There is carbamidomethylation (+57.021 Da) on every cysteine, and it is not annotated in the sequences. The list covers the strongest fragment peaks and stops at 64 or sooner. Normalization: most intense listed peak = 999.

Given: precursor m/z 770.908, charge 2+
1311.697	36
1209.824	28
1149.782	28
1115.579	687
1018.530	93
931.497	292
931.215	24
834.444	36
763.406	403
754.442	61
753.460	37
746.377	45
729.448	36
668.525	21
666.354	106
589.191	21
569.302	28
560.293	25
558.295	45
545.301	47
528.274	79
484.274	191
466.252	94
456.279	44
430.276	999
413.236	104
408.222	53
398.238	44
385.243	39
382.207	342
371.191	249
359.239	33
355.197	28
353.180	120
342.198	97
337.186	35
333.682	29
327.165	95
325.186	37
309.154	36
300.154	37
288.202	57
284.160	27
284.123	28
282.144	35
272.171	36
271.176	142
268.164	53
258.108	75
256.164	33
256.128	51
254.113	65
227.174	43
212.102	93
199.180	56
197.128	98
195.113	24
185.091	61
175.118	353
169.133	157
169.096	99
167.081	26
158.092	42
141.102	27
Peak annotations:
mz,ion
175.118,y(1) +R
272.171,y(2) +P
569.302,y(5) +PEA
666.354,y(6) +P
763.406,y(7) +P
834.444,y(8) +A
931.497,y(9) +P
466.252,y(9)++
1018.530,y(10) +S
1115.579,y(11) +P
558.295,y(11)++
1311.697,y(13) +PV
327.165,b(4)
158.092,y(1)-NH3
746.377,y(7)-NH3
212.102,b(3)-H2O
309.154,b(4)-H2O
408.222,b(5)-H2O
256.128,SAP internal
268.164,APV internal
282.144,PSP internal
284.160,VPS internal
353.180,PSPA internal
355.197,SAPV internal
Likeliest peptide: ASAPVPSPAPPPEAPR, 99%
Mods: none; Share of listed intensity explained: 44%; Protein's organism: Homo sapiens; Stretches of unproven order: A1-A3, P12-A14

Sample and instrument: Source species: Homo sapiens. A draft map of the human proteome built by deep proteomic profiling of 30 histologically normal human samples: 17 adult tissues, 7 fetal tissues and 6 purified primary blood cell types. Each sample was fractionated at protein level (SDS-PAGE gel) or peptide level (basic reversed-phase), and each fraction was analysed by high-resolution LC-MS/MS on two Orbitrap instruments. Conditions of this sample: clinical group: histologically normal; time: adult; material: heart; extract: basic reversed-phase peptide fractionation; method: basic reversed-phase fractionation, LTQ Orbitrap Elite; fraction: 18. The fragmentation method was HCD.